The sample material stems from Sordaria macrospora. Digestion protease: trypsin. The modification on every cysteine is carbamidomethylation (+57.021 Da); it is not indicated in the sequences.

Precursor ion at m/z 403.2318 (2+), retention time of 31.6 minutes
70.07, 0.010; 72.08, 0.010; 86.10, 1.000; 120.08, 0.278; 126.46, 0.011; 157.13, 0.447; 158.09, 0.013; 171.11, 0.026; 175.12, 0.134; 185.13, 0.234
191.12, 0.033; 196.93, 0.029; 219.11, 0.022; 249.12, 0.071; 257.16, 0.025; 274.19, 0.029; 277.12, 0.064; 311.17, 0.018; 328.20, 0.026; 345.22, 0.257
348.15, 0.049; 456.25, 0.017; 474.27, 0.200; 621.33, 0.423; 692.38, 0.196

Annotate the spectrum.
y1+ +R = 175.12, y2+ +V = 274.19, y3+ +A = 345.22, y4+ +E = 474.27, y5+ +F = 621.33, y5++ = 311.17, y6+ +A = 692.38, b2+ +LA = 185.13, y1-NH3+ = 158.09, y2-NH3+ = 257.16, y3-NH3+ = 328.20, y4-H2O+ = 456.25, a2+ = 157.13, AV internal = 171.11, AF-CO internal = 191.12, AF internal = 219.11, FE-CO internal = 249.12, FE internal = 277.12, AFE internal = 348.15, imm. V = 72.08, imm. L/I = 86.10, imm. F = 120.08

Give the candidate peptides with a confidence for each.
LAFEAVR (prob. 99%)

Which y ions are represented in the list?
y1, y2, y3, y4, y5 and y6.

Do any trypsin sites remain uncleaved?
None were missed.